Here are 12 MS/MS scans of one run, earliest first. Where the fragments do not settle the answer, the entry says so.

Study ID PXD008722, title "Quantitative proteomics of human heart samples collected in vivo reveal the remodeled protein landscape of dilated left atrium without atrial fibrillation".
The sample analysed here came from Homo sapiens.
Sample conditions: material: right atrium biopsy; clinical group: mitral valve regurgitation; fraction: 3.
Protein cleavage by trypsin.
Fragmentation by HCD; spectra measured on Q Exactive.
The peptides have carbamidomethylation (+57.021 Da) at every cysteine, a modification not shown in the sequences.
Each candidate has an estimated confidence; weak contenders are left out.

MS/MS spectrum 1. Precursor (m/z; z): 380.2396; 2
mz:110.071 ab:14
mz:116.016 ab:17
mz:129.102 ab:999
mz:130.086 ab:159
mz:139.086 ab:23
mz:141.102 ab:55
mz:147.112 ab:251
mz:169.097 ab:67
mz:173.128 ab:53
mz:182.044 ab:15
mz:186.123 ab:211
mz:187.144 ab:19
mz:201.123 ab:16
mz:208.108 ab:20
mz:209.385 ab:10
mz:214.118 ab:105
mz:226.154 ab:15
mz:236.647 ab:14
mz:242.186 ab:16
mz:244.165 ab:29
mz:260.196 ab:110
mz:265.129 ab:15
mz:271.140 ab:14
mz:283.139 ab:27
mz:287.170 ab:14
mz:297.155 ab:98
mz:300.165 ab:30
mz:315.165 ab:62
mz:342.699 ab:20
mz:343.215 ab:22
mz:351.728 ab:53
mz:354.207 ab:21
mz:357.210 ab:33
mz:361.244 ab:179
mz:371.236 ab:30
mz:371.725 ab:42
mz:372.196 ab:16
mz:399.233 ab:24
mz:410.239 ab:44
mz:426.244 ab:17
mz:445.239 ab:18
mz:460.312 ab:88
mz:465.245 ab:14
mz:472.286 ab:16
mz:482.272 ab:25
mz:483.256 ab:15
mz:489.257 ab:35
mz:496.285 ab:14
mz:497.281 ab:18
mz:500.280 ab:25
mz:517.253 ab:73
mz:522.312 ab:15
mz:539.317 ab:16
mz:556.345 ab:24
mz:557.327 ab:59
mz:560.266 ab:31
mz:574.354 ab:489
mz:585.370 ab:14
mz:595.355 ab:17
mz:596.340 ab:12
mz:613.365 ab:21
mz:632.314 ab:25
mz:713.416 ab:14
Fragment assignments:
  147.112 y1
  260.196 y2
  361.244 y3
  460.312 y4
  574.354 y5
  351.728 y6^2
  186.123 b2
  300.165 b3
  399.233 b4
  500.280 b5
  613.365 b6
  129.102 y1-H2O
  130.086 y1-NH3
  242.186 y2-H2O
  556.345 y5-H2O
  557.327 y5-NH3
  343.215 y6-NH3^2
  169.097 b2-NH3
  283.139 b3-NH3
  482.272 b5-H2O
  483.256 b5-NH3
  595.355 b6-H2O
  596.340 b6-NH3
  472.286 a5
  585.370 a6
  371.236 prec-H2O^2
  371.725 prec-NH3^2
  173.128 internal VT-CO
  201.123 internal VT
  214.118 internal NV
  297.155 internal NVT-H2O
  315.165 internal NVT
Proposed peptide: GKNVTLK
Est. probability: 99%
Close rivals: none close
Error: -0.5 ppm | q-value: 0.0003

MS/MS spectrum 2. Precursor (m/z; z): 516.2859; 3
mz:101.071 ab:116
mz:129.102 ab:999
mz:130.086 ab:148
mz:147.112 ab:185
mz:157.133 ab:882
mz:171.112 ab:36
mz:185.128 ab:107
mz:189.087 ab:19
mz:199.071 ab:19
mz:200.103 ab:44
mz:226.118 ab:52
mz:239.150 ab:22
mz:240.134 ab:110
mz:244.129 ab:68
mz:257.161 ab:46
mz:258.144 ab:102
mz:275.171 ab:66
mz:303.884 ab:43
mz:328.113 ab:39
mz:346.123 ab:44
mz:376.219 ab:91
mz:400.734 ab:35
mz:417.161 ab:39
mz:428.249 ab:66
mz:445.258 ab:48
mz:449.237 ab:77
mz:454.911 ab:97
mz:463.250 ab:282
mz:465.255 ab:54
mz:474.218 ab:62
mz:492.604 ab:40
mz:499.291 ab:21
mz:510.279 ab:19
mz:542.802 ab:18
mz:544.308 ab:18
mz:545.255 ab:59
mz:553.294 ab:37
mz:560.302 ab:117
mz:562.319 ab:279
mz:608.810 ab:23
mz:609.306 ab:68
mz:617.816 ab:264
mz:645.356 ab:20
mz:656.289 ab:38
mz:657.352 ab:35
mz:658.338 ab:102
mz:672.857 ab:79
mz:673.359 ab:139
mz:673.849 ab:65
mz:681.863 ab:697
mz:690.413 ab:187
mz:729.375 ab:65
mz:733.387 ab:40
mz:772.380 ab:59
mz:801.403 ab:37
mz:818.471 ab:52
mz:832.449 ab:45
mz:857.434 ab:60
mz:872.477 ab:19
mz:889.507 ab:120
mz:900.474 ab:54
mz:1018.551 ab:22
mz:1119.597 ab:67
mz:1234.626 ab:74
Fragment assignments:
  147.112 y1
  275.171 y2
  376.219 y3
  463.250 y4
  562.319 y5
  690.413 y6
  818.471 y7
  889.507 y8
  445.258 y8^2
  1018.551 y9
  1119.597 y10
  560.302 y10^2
  1234.626 y11
  617.816 y11^2
  681.863 y12^2
  454.911 y12^3
  492.604 y13^3
  185.128 b2
  428.249 b4
  658.338 b6
  729.375 b7
  857.434 b8
  542.802 b10^2
  129.102 y1-H2O
  130.086 y1-NH3
  257.161 y2-H2O
  258.144 y2-NH3
  544.308 y5-H2O
  400.734 y7-H2O^2
  872.477 y8-NH3
  608.810 y11-H2O^2
  609.306 y11-NH3^2
  672.857 y12-H2O^2
  157.133 a2
  510.279 prec-H2O^3
  189.087 internal ST
  200.103 internal AQ
  244.129 internal KD
  328.113 internal DTE-H2O
  346.123 internal DTE
  417.161 internal DTEA
  474.218 internal KDTE
  101.071 immonium Q
Proposed peptide: AIKDTEAQKVSTQK
Est. probability: 99%
Close rivals: none close
Error: -0.2 ppm | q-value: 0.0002 | Organism: Homo sapiens

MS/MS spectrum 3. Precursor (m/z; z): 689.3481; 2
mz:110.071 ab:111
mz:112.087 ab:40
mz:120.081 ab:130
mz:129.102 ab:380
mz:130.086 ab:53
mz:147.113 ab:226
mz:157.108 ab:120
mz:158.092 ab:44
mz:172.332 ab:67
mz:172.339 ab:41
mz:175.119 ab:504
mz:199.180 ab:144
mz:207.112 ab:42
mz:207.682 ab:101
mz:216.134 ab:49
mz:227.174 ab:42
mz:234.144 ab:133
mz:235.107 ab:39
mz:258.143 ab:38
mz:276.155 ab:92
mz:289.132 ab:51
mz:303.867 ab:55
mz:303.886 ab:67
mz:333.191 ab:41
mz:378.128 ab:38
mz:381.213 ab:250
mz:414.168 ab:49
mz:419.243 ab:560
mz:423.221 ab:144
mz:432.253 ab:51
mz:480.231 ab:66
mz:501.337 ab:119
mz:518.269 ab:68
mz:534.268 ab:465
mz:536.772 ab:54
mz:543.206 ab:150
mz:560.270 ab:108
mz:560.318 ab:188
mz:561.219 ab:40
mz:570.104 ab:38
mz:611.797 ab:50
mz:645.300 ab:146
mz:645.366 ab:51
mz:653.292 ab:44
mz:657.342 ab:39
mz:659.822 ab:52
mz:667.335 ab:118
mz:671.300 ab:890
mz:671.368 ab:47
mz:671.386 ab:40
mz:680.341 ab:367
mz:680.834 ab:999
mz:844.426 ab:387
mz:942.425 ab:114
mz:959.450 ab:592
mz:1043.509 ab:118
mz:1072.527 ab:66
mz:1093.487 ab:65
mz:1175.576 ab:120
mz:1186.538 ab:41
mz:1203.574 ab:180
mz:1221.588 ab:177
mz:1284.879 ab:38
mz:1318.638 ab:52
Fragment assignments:
  175.119 y1
  419.243 y3
  534.268 y4
  1093.487 y10
  1221.588 y11
  844.426 b8
  959.450 b9
  480.231 b9^2
  1072.527 b10
  536.772 b10^2
  1203.574 b11
  157.108 y1-H2O
  158.092 y1-NH3
  289.132 y2-NH3
  942.425 b9-NH3
  1186.538 b11-NH3
  1175.576 a11
  680.341 prec-H2O^2
  680.834 prec-NH3^2
  216.134 internal KS
  112.087 immonium R-NH3
Proposed peptide: RKSTQAGDDLMR
Est. probability: 99%
Close rivals: none close
Error: -1.0 ppm | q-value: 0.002 | Organism: Homo sapiens

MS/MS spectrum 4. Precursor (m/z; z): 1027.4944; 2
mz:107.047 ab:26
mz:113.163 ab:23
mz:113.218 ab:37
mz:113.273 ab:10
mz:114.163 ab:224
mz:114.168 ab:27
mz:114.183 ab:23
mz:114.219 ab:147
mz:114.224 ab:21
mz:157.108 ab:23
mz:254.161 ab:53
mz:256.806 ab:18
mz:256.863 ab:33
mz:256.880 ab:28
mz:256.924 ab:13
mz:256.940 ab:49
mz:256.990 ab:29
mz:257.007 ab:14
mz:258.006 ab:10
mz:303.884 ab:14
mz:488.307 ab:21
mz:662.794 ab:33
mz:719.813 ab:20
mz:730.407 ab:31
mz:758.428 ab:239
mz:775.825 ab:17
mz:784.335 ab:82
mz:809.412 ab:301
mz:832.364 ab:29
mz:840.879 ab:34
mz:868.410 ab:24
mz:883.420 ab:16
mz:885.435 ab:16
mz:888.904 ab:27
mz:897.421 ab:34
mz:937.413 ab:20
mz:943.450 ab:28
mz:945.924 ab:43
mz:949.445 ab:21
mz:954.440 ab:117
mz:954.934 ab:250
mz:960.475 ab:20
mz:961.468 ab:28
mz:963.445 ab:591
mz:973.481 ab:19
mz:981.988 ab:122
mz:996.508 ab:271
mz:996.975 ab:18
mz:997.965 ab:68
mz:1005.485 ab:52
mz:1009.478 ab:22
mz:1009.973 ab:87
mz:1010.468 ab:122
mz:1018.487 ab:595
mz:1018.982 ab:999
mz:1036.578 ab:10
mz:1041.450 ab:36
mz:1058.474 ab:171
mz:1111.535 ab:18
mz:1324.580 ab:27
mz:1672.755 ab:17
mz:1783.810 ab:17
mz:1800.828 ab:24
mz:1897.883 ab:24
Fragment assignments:
  730.407 y6
  996.508 y8
  1111.535 y9
  1672.755 y14
  1800.828 y15
  1897.883 y16
  949.445 y16^2
  254.161 b2
  943.450 b8
  1058.474 b9
  1324.580 b11
  662.794 b11^2
  719.813 b12^2
  784.335 b13^2
  840.879 b14^2
  897.421 b15^2
  954.440 b16^2
  1783.810 y15-NH3
  1041.450 b9-NH3
  775.825 b13-NH3^2
  832.364 b14-NH3^2
  888.904 b15-NH3^2
  945.924 b16-NH3^2
  1018.487 prec-H2O^2
  1018.982 prec-NH3^2
  954.934 b16^2+i
Proposed peptide: RPQGSTCRDHENELLNK
Est. probability: 99%
Close rivals: none close
Error: -0.8 ppm | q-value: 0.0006 | Organism: Homo sapiens

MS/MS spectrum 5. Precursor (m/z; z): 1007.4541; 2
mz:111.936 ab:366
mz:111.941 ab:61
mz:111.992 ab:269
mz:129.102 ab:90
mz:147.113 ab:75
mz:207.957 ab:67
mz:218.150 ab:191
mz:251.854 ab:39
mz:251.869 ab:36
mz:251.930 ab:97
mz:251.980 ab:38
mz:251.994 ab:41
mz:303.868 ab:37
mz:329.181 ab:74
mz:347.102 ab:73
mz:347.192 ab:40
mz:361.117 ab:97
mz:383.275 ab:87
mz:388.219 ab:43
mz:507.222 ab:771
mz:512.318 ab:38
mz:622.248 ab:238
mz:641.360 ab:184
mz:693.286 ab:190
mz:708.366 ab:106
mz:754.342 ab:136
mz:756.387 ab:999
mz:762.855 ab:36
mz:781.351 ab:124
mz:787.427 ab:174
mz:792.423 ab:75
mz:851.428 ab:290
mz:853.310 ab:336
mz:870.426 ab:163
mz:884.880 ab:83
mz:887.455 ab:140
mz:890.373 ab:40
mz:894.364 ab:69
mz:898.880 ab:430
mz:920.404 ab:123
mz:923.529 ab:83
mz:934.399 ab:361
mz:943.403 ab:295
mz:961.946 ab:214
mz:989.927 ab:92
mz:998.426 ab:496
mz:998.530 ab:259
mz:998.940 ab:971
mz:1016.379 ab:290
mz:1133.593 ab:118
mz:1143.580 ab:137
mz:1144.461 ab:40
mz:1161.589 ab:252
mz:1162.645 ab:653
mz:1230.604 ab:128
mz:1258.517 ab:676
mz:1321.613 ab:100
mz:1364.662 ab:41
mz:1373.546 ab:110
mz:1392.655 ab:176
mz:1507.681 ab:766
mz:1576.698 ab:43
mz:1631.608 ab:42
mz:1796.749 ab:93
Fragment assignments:
  147.113 y1
  218.150 y2
  347.192 y3
  507.222 y4
  622.248 y5
  693.286 y6
  853.310 y7
  1016.379 y8
  1258.517 y10
  1373.546 y11
  894.364 y14^2
  383.275 b3
  512.318 b4
  641.360 b5
  756.387 b6
  870.426 b7
  998.530 b8
  1161.589 b9
  1321.613 b10
  1392.655 b11
  1507.681 b12
  754.342 b12^2
  1796.749 b14
  898.880 b14^2
  934.399 b15^2
  129.102 y1-H2O
  329.181 y3-H2O
  1143.580 b9-H2O
  890.373 b14-NH3^2
  1133.593 a9
  1364.662 a11
  998.940 prec-NH3^2
  347.102 internal CAD
  361.117 internal CEA
Proposed peptide: LLREEDNKYCADCEAK
Est. probability: 99%
Close rivals: none close
Error: +0.2 ppm | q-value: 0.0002 | Organism: Homo sapiens

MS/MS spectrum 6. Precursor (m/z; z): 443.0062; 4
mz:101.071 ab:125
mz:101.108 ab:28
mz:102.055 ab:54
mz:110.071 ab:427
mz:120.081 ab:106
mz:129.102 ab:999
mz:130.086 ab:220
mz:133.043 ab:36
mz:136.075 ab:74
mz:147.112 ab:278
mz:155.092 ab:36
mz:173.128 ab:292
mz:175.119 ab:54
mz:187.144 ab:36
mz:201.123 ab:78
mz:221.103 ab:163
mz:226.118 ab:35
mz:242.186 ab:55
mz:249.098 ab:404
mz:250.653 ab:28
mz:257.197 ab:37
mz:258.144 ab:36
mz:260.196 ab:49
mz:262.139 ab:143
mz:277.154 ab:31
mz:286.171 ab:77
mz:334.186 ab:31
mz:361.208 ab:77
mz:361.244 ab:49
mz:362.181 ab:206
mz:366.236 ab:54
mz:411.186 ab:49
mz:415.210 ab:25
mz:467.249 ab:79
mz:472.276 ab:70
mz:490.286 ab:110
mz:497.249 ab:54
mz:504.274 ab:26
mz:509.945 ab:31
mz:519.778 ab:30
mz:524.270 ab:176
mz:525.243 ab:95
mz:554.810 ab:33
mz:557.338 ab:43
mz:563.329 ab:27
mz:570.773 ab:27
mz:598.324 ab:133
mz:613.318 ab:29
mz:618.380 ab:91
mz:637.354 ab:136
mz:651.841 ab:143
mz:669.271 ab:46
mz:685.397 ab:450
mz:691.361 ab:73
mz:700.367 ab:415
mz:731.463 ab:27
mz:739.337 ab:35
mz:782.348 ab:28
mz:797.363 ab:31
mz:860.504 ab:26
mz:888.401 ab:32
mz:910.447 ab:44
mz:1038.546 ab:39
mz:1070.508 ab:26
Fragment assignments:
  147.112 y1
  260.196 y2
  361.244 y3
  490.286 y4
  618.380 y5
  731.463 y6
  366.236 y6^2
  860.504 y7
  651.841 y11^2
  700.367 y12^2
  467.249 y12^3
  509.945 y13^3
  242.186 b2
  1038.546 b9
  519.778 b9^2
  129.102 y1-H2O
  130.086 y1-NH3
  472.276 y4-H2O
  691.361 y12-H2O^2
  411.186 internal PPTD
  669.271 internal PPTDEE
  101.108 immonium K
  102.055 immonium E
Proposed peptide: LKKPPTDEELKETIK
Est. probability: 99%
Close rivals: none close
Error: -1.4 ppm | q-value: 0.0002 | Organism: Homo sapiens

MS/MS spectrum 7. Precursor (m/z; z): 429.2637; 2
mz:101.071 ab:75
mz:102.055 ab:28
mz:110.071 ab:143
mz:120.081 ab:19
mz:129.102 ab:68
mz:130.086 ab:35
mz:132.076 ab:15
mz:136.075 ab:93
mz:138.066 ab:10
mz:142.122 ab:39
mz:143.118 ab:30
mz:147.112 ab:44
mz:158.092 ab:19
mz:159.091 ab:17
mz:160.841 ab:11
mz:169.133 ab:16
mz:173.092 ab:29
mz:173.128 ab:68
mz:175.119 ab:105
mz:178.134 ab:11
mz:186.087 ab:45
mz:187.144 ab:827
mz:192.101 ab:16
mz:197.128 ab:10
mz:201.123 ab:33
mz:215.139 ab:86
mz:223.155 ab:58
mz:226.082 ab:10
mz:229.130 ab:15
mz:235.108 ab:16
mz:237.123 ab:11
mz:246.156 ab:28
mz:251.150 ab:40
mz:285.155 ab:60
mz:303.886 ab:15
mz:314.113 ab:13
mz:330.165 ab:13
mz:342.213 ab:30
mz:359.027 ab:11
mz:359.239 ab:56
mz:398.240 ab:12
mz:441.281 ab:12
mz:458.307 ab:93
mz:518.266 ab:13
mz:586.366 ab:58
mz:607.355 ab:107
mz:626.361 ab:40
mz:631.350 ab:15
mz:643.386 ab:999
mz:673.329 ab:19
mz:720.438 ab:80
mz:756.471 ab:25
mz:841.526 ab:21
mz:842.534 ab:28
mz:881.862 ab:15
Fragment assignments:
  175.119 y1
  246.156 y2
  359.239 y3
  458.307 y4
  586.366 y5
  643.386 y6
  756.471 y7
  215.139 b2
  158.092 y1-NH3
  229.130 y2-NH3
  342.213 y3-NH3
  441.281 y4-NH3
  626.361 y6-NH3
  197.128 b2-H2O
  187.144 a2
  186.087 internal GQ
  285.155 internal GQV
  398.240 internal IGQV
  101.071 immonium Q
Proposed peptide: TIGQVLAR
Est. probability: 95%
Close rivals: none close
Error: -0.2 ppm | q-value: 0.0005 | Organism: Homo sapiens

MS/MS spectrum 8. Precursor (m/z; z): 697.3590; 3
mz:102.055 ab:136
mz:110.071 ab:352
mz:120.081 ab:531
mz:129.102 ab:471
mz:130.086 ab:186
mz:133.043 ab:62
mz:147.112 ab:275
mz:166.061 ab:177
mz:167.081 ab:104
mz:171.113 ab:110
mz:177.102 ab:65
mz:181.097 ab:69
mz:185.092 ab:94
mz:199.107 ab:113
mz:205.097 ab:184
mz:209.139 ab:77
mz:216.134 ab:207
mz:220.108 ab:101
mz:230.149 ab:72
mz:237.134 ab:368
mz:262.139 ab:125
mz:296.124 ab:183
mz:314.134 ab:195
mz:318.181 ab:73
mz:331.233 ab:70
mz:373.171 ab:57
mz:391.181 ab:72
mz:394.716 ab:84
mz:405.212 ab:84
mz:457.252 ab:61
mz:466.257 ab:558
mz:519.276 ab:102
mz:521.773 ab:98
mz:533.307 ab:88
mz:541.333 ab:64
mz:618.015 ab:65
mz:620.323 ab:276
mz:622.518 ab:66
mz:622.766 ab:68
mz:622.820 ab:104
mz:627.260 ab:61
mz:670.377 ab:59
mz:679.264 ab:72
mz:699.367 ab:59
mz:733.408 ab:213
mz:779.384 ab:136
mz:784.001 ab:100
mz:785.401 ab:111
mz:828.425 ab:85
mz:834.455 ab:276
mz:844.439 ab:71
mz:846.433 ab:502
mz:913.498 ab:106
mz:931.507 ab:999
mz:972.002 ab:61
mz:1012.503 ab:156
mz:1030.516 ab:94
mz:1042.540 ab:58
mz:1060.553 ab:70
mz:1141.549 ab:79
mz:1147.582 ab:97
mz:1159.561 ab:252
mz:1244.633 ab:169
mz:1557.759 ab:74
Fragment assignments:
  147.112 y1
  262.139 y2
  391.181 y3
  519.276 y4
  620.323 y5
  733.408 y6
  834.455 y7
  931.507 y8
  466.257 y8^2
  1060.553 y9
  1147.582 y10
  1244.633 y11
  622.820 y11^2
  1557.759 y14
  779.384 y14^2
  972.002 y18^2
  205.097 b2
  318.181 b3
  405.212 b4
  533.307 b5
  846.433 b8
  1030.516 b10
  1159.561 b11
  129.102 y1-H2O
  130.086 y1-NH3
  373.171 y3-H2O
  913.498 y8-H2O
  457.252 y8-H2O^2
  1042.540 y9-H2O
  521.773 y9-H2O^2
  828.425 b8-H2O
  1012.503 b10-H2O
  1141.549 b11-H2O
  177.102 a2
  167.081 internal PS-H2O
  171.113 internal GL
  181.097 internal PT-H2O
  185.092 internal PS
  199.107 internal PT
  216.134 internal SK
  230.149 internal TK
  296.124 internal PSE-H2O
  314.134 internal PSE
  541.333 internal PTITK
  627.260 internal PSEPSE
  670.377 internal PTITKE
  102.055 immonium E
  120.081 immonium F
Proposed peptide: FGLSKPSEPSEPTITKEDK
Est. probability: 99%
Close rivals: none close
Error: -1.3 ppm | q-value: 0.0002 | Organism: Homo sapiens

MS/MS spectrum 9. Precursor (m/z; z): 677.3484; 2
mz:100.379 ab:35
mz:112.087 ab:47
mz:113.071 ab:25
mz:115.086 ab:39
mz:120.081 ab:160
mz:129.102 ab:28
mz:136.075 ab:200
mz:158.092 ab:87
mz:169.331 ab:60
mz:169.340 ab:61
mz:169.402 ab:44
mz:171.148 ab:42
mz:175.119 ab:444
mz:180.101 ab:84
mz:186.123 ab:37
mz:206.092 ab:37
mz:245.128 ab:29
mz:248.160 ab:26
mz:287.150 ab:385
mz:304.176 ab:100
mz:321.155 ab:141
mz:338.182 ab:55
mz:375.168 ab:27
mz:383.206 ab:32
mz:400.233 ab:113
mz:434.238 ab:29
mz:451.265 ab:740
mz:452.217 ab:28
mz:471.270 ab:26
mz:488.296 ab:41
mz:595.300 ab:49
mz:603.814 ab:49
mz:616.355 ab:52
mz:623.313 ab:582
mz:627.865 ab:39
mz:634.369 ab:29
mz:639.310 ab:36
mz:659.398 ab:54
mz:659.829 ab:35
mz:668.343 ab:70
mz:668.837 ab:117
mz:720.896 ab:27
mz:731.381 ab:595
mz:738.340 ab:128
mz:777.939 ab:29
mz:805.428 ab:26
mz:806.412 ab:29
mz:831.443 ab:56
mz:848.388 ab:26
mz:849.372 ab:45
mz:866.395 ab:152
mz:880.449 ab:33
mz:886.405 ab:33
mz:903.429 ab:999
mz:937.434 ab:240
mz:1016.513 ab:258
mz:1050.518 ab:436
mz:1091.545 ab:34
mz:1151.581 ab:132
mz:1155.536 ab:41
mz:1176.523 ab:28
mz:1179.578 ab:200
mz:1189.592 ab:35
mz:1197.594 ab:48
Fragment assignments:
  175.119 y1
  338.182 y2
  451.265 y3
  623.313 y5
  738.340 y6
  866.395 y7
  937.434 y8
  1050.518 y9
  603.814 y10^2
  304.176 b2
  488.296 b4
  616.355 b5
  731.381 b6
  903.429 b8
  452.217 b8^2
  1016.513 b9
  1179.578 b10
  158.092 y1-NH3
  321.155 y2-NH3
  434.238 y3-NH3
  848.388 y7-H2O
  849.372 y7-NH3
  1189.592 y10-NH3
  595.300 y10-NH3^2
  287.150 b2-NH3
  400.233 b3-NH3
  471.270 b4-NH3
  886.405 b8-NH3
  1151.581 a10
  668.343 prec-H2O^2
  668.837 prec-NH3^2
  112.087 immonium R-NH3
  120.081 immonium F
  136.075 immonium Y
Proposed peptide: FRLAQDGDLYR
Est. probability: 99%
Close rivals: none close
Error: -1.1 ppm | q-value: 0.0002 | Organism: Homo sapiens

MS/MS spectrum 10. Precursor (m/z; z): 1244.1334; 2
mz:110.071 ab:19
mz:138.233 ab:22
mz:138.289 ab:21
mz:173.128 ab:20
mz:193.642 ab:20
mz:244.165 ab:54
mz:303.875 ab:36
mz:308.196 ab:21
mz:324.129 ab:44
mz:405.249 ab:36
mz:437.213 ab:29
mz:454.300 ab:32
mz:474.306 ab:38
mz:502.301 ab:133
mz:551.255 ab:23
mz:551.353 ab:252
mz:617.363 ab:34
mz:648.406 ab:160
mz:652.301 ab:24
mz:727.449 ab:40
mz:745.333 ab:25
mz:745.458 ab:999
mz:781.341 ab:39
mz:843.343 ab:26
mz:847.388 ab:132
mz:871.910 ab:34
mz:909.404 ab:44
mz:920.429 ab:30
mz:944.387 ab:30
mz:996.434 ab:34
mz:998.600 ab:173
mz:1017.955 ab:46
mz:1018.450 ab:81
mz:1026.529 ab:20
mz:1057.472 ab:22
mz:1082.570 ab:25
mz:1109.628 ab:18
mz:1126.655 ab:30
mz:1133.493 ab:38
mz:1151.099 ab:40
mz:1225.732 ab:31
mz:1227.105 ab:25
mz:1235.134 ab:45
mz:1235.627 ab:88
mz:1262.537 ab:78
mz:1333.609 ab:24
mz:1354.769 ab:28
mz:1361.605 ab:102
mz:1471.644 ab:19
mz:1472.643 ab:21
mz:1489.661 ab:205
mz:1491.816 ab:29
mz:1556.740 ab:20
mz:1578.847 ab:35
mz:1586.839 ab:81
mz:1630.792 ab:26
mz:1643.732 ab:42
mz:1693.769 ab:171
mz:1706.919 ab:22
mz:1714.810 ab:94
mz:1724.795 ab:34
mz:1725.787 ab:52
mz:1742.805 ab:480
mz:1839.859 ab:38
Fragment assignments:
  244.165 y2
  454.300 y4
  551.353 y5
  648.406 y6
  745.458 y7
  998.600 y10
  1126.655 y11
  1225.732 y12
  1354.769 y13
  1491.816 y14
  1578.847 y15
  1706.919 y16
  1082.570 y20^2
  1151.099 y21^2
  324.129 b3
  437.213 b4
  551.255 b5
  652.301 b6
  781.341 b7
  909.404 b8
  996.434 b9
  1133.493 b10
  1262.537 b11
  1361.605 b12
  1489.661 b13
  745.333 b13^2
  1643.732 b15
  1742.805 b16
  871.910 b16^2
  1839.859 b17
  920.429 b17^2
  1109.628 y11-NH3
  1471.644 b13-H2O
  1472.643 b13-NH3
  1724.795 b16-H2O
  1725.787 b16-NH3
  1333.609 a12
  1714.810 a16
  1235.134 prec-H2O^2
  1235.627 prec-NH3^2
  308.196 internal PPL
  405.249 internal PPPL
  502.301 internal PPPPL
  110.071 immonium H
Proposed peptide: GEHLNTEQSHEVQPGVPPPPLPK
Est. probability: 99%
Close rivals: none close
Error: -1.3 ppm | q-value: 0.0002 | Organism: Homo sapiens

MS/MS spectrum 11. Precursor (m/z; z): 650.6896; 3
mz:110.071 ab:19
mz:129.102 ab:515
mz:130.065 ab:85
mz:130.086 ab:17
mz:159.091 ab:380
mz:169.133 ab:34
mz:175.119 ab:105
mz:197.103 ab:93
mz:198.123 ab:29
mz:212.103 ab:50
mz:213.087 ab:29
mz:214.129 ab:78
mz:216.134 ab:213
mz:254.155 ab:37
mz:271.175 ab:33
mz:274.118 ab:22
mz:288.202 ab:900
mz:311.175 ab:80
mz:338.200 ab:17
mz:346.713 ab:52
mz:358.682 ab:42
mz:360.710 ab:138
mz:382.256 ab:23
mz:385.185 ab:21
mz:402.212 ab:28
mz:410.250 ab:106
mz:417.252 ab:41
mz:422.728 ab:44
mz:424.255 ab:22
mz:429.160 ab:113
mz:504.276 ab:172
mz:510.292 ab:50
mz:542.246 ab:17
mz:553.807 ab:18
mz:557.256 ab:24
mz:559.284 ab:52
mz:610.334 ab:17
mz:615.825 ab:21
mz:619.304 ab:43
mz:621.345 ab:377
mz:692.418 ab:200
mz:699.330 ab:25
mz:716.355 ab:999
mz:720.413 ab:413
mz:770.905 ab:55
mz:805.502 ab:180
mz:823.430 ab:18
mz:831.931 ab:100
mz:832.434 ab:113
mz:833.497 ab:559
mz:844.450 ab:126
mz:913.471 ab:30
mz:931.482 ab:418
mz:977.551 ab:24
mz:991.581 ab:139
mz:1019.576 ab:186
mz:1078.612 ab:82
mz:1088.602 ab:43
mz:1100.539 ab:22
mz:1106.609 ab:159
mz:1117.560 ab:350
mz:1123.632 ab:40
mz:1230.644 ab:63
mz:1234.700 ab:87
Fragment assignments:
  175.119 y1
  288.202 y2
  504.276 y4
  619.304 y5
  716.355 y6
  358.682 y6^2
  844.450 y7
  422.728 y7^2
  931.482 y8
  1117.560 y9
  559.284 y9^2
  1230.644 y10
  615.825 y10^2
  770.905 y13^2
  214.129 b2
  410.250 b4
  254.155 b5^2
  621.345 b6
  311.175 b6^2
  720.413 b7
  360.710 b7^2
  833.497 b8
  417.252 b8^2
  1019.576 b9
  510.292 b9^2
  1106.609 b10
  553.807 b10^2
  1234.700 b11
  831.931 b15^2
  271.175 y2-NH3
  699.330 y6-NH3
  913.471 y8-H2O
  1100.539 y9-NH3
  197.103 b2-NH3
  1088.602 b10-H2O
  382.256 a4
  692.418 a7
  805.502 a8
  991.581 a9
  1078.612 a10
  198.123 internal SK-H2O
  212.103 internal PN
  213.087 internal PD
  216.134 internal SK
  274.118 internal WS
  402.212 internal WSK
  424.255 internal PNVL
  429.160 internal PDTD
  542.246 internal PDTDL
  610.334 internal PNVLW
  159.091 immonium W
  832.434 b15^2+i
Proposed peptide: GRPVPNVLWSKPDTDLR
Est. probability: 99%
Close rivals: none close
Error: -0.7 ppm | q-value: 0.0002 | Organism: Homo sapiens

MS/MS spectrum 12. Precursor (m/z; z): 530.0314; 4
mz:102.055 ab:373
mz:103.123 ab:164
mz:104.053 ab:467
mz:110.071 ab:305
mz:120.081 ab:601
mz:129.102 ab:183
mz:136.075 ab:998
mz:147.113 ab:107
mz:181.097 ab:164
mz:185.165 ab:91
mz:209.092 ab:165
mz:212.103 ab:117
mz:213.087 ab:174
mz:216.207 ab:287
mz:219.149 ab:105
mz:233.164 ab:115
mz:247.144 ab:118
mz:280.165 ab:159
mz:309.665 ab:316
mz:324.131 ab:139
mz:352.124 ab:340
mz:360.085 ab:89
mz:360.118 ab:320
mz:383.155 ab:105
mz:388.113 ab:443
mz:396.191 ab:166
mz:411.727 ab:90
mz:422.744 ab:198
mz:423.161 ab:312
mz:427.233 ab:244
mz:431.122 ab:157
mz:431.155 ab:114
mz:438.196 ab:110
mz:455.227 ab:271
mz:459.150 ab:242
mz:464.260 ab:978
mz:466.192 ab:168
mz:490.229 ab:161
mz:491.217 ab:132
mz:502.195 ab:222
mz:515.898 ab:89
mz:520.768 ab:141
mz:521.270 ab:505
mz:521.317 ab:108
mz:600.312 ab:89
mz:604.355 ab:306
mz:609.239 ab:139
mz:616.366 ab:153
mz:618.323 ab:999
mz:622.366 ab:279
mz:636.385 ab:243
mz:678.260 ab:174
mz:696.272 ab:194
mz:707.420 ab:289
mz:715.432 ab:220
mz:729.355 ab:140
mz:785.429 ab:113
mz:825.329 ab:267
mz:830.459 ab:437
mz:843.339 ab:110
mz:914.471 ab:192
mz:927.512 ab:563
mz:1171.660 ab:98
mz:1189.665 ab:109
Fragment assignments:
  147.113 y1
  521.270 y4
  618.323 y5
  309.665 y5^2
  129.102 y1-H2O
  729.355 y6-H2O
  209.092 b2-H2O
  455.227 b4-H2O
  411.727 b7-NH3^2
  1189.665 b11-H2O
  102.055 a1
  438.196 internal EPPN
  521.317 internal PRPGI
  622.366 internal PRPGIT
  120.081 immonium F
  136.075 immonium Y
Proposed peptide: EPVFIPRPGITYEPPNYK
Est. probability: 60%
Close rivals: none close